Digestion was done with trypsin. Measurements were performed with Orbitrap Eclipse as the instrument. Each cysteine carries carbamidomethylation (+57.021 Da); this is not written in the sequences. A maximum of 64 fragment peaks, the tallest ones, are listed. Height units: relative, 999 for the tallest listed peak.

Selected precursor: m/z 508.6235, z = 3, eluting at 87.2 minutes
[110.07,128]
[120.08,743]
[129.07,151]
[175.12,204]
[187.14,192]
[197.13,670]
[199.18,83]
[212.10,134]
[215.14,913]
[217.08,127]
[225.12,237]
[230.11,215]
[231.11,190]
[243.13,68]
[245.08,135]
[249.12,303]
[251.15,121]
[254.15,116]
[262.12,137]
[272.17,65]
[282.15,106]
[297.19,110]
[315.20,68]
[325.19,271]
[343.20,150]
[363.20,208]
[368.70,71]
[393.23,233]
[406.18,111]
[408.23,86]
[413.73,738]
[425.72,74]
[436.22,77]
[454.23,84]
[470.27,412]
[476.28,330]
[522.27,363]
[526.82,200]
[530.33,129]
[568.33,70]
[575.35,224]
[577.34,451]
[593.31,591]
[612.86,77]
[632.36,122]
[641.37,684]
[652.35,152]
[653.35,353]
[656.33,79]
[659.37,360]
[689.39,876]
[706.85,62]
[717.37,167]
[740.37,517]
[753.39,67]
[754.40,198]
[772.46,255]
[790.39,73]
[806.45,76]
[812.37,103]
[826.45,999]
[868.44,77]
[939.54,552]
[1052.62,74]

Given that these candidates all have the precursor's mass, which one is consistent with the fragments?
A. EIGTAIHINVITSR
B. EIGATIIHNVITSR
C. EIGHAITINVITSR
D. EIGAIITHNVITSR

B. The number of matched b and y ions is 12 for A, 15 for B, 8 for C and 11 for D.

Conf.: 99%
Fragment annotation: [(110.07, "imm. H"), (129.07, "int. GA"), (175.12, "y1+"), (212.10, "int. GAT-H2O"), (215.14, "a2+"), (225.12, "b2-H2O+"), (230.11, "int. GAT"), (243.13, "b2+"), (251.15, "int. IH"), (282.15, "b3-H2O+"), (343.20, "int. IGAT"), (363.20, "y3+"), (413.73, "y7++"), (454.23, "b5-H2O+"), (470.27, "y8++"), (476.28, "y4+"), (526.82, "y9++"), (568.33, "y10-H2O++"), (575.35, "y5+"), (577.34, "y10++"), (612.86, "y11++"), (632.36, "y12-H2O++"), (641.37, "y12++"), (689.39, "y6+"), (826.45, "y7+"), (939.54, "y8+"), (1052.62, "y9+")]
Probably co-isolated: EFFAEFAR (2+), giving y3+ 393.23, y4+ 522.27, y5+ 593.31, y6+ 740.37